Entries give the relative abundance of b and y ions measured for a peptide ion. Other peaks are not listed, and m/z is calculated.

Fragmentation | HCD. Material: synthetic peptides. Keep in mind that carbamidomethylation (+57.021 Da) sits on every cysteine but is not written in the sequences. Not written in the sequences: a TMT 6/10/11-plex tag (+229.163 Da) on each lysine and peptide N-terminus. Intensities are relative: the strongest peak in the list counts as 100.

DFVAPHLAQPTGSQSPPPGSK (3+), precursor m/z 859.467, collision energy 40
- 309.195 | 10 <y4++>
- 345.197 | 11 <b1+>
- 357.721 | 15 <y5++>
- 376.276 | 10 <y1+>
- 406.247 | 4 <y6++>
- 448.745 | 46 <b6++>
- 463.308 | 6 <y2+>
- 492.266 | 23 <b2+>
- 505.287 | 11 <b7++>
- 520.329 | 12 <y3+>
- 540.806 | 8 <b8++>
- 557.309 | 2 <y9++>
- 591.334 | 41 <b3+>
- 604.835 | 5 <b9++>
- 617.382 | 47 <y4+>
- 662.371 | 100 <b4+>
- 714.435 | 50 <y5+>
- 759.424 | 13 <b5+>
- 811.488 | 28 <y6+>
- 896.483 | 15 <b6+>
- 898.520 | 5 <y7+>
- 1009.567 | 5 <b7+>
- 1080.604 | 3 <b8+>
- 1208.662 | 2 <b9+>

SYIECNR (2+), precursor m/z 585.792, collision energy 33
- 175.119 | 68 <y1+>
- 289.162 | 11 <y2+>
- 317.202 | 37 <b1+>
- 449.193 | 60 <y3+>
- 480.266 | 40 <b2+>
- 593.350 | 71 <b3+>
- 691.319 | 18 <y5+>
- 722.392 | 100 <b4+>
- 854.383 | 36 <y6+>
- 882.423 | 31 <b5+>
- 996.466 | 26 <b6+>

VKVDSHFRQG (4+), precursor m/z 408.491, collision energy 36
- 204.098 | 3 <y2+>
- 322.667 | 18 <y5++>
- 329.239 | 5 <b1+>
- 343.752 | 20 <b2++>
- 360.199 | 11 <y3+>
- 366.183 | 13 <y6++>
- 393.286 | 7 <b3++>
- 450.800 | 100 <b4++>
- 476.622 | 2 <b8+++>
- 494.316 | 24 <b5++>
- 507.267 | 61 <y4+>
- 562.845 | 4 <b6++>
- 636.379 | 1 <b7++>
- 644.326 | 5 <y5+>
- 651.859 | 2 <y9++>
- 731.358 | 3 <y6+>
- 846.385 | 2 <y7+>

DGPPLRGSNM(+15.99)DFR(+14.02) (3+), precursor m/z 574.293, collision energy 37
- 189.135 | 9 <y1+>
- 336.203 | 100 <y2+>
- 345.197 | 83 <b1+>
- 402.219 | 100 <b2+>
- 433.258 | 2 <b6++>
- 451.230 | 1 <y3+>
- 461.769 | 1 <b7++>
- 499.271 | 29 <b3+>
- 562.307 | 7 <b9++>
- 596.324 | 3 <b4+>
- 660.330 | 8 <y11++>
- 688.841 | 12 <y12++>
- 693.338 | 10 <b11++>
- 709.408 | 5 <b5+>
- 856.362 | 1 <y7+>

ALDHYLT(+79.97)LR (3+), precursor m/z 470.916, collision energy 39
- 175.119 | 17 <y1+>
- 288.203 | 11 <y2+>
- 301.207 | 10 <b1+>
- 333.692 | 23 <b4++>
- 414.291 | 11 <b2+>
- 415.224 | 4 <b5++>
- 529.318 | 100 <b3+>
- 666.377 | 16 <b4+>

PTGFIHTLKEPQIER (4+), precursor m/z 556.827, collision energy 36
- 175.119 | 27 <y1+>
- 304.162 | 2 <y2+>
- 321.682 | 2 <y5++>
- 417.246 | 3 <y3+>
- 428.271 | 4 <b2+>
- 441.755 | 14 <b6++>
- 485.292 | 37 <b3+>
- 492.279 | 9 <b7++>
- 493.954 | 17 <y10+++>
- 528.317 | 9 <b10+++>
- 545.304 | 3 <y4+>
- 548.821 | 2 <b8++>
- 560.668 | 2 <b11+++>
- 564.832 | 19 <y7++>
- 603.354 | 5 <b12+++>
- 621.374 | 42 <y8++>
- 632.361 | 88 <b4+>
- 633.361 | 29 <y14+++>
- 642.357 | 36 <y5+>
- 671.898 | 100 <y9++>
- 684.063 | 9 <b14+++>
- 727.450 | 2 <b9++>
- 740.428 | 47 <y10++>
- 745.445 | 60 <b5+>
- 771.400 | 8 <y6+>
- 791.971 | 2 <b10++>
- 796.970 | 4 <y11++>
- 882.503 | 2 <b6+>
- 899.015 | 2 <y13++>
- 949.539 | 3 <y14++>
- 1128.657 | 2 <y7+>
- 1241.741 | 1 <y8+>
- 1342.789 | 1 <y9+>

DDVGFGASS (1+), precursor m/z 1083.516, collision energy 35
- 193.082 | 1 <y2+>
- 345.197 | 18 <b1+>
- 460.224 | 100 <b2+>
- 559.292 | 19 <b3+>
- 616.314 | 32 <b4+>
- 763.382 | 14 <b5+>
- 820.404 | 20 <b6+>
- 891.441 | 8 <b7+>
- 978.473 | 3 <b8+>

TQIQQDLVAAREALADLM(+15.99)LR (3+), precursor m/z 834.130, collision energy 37
- 175.119 | 24 <y1+>
- 288.203 | 6 <y2+>
- 331.218 | 16 <b1+>
- 459.276 | 20 <b2+>
- 548.323 | 22 <y4+>
- 572.361 | 18 <b3+>
- 663.349 | 2 <y5+>
- 700.419 | 16 <b4+>
- 727.420 | 12 <b11++>
- 779.443 | 18 <y14++>
- 791.941 | 8 <b12++>
- 827.460 | 8 <b13++>
- 847.471 | 2 <y7+>
- 884.002 | 8 <b14++>
- 918.508 | 2 <y8+>
- 919.520 | 8 <b15++>
- 943.505 | 41 <b6+>
- 965.015 | 2 <y17++>
- 977.034 | 100 <b16++>
- 1021.557 | 2 <y18++>
- 1033.576 | 12 <b17++>
- 1056.589 | 8 <b7+>
- 1085.586 | 4 <y19++>
- 1107.094 | 4 <b18++>
- 1155.657 | 6 <b8+>

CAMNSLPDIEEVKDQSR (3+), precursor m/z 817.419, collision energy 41
- 175.119 | 27 <y1+>
- 262.151 | 7 <y2+>
- 390.210 | 100 <y3+>
- 431.751 | 1 <y5++>
- 461.238 | 45 <b2+>
- 481.285 | 5 <y6++>
- 505.237 | 9 <y4+>
- 545.806 | 5 <y7++>
- 592.278 | 40 <b3+>
- 610.328 | 2 <y8++>
- 666.870 | 19 <y9++>
- 706.321 | 56 <b4+>
- 724.383 | 1 <y10++>
- 772.910 | 10 <y11++>
- 793.353 | 53 <b5+>
- 829.452 | 4 <y12++>
- 862.494 | 6 <y5+>
- 906.438 | 18 <b6+>
- 961.563 | 7 <y6+>
- 995.509 | 1 <y15++>
- 1003.490 | 1 <b7+>
- 1090.605 | 6 <y7+>
- 1118.517 | 9 <b8+>
- 1138.569 | 2 <b16++>
- 1219.648 | 6 <y8+>
- 1231.601 | 2 <b9+>
- 1332.732 | 9 <y9+>
- 1360.644 | 1 <b10+>
- 1447.759 | 3 <y10+>
- 1544.812 | 16 <y11+>

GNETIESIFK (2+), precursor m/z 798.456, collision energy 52
- 287.192 | 62 <b1+>
- 376.276 | 36 <y1+>
- 401.235 | 63 <b2+>
- 523.344 | 21 <y2+>
- 530.277 | 100 <b3+>
- 631.325 | 70 <b4+>
- 636.428 | 3 <y3+>
- 723.460 | 3 <y4+>
- 744.409 | 18 <b5+>
- 852.503 | 1 <y5+>
- 873.452 | 18 <b6+>
- 960.484 | 5 <b7+>

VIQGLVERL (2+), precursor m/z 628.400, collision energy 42
- 132.102 | 4 <y1+>
- 288.203 | 42 <y2+>
- 329.239 | 100 <b1+>
- 417.246 | 8 <y3+>
- 442.323 | 43 <b2+>
- 516.314 | 8 <y4+>
- 562.853 | 6 <b8++>
- 570.381 | 27 <b3+>
- 627.403 | 90 <b4+>
- 629.398 | 48 <y5+>
- 686.420 | 15 <y6+>
- 740.487 | 65 <b5+>
- 814.478 | 40 <y7+>
- 839.555 | 21 <b6+>
- 927.562 | 32 <y8+>
- 968.598 | 14 <b7+>

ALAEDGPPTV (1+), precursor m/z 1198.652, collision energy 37
- 219.134 | 6 <y2+>
- 301.207 | 96 <b1+>
- 316.187 | 22 <y3+>
- 413.239 | 45 <y4+>
- 414.291 | 94 <b2+>
- 470.261 | 1 <y5+>
- 485.328 | 60 <b3+>
- 614.371 | 35 <b4+>
- 729.398 | 100 <b5+>
- 786.419 | 40 <b6+>
- 883.472 | 9 <b7+>
- 1081.573 | 2 <b9+>